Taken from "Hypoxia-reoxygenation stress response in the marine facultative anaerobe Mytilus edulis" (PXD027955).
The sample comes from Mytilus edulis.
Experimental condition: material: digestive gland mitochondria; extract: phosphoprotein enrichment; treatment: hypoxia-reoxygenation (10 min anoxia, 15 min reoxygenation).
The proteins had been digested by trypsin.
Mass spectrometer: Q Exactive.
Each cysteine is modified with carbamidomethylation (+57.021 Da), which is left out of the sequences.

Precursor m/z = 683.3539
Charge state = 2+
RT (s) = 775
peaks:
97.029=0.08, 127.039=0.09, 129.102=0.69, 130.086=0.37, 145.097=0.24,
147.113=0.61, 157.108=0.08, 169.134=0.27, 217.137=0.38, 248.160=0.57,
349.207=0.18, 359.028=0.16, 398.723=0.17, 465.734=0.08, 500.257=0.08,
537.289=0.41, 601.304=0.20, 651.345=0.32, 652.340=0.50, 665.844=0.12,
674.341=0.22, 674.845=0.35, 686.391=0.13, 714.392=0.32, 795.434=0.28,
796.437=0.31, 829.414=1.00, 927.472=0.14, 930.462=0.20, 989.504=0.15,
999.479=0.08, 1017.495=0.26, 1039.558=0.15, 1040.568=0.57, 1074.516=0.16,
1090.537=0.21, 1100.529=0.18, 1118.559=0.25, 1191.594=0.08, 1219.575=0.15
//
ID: RQNTTIDTSTTK
Chance of being right: 0.99
Lower-ranked matches: none
Modifications: none; Formula: C54H96N18O23; Monoisotopic mass: 1364.6896 Da; Share of listed intensity explained: 57%; Bond coverage: 8 of 11; Measured neutral mass: 1364.693 Da; Order taken from the database: R1-T4
Annotated peaks: 129.10 (y1-H2O); 130.09 (y1-NH3); 147.11 (y1); 248.16 (y2); 349.21 (y3); 465.73 (b8++); 500.26 (b4); 537.29 (y5); 601.30 (b5); 674.34 (p-H2O++); 674.85 (p-NH3++); 686.39 (a6); 714.39 (b6); 829.41 (b7); 930.46 (b8); 989.50 (a9); 999.48 (b9-H2O); 1017.50 (b9); 1100.53 (b10-H2O); 1191.59 (y11-H2O)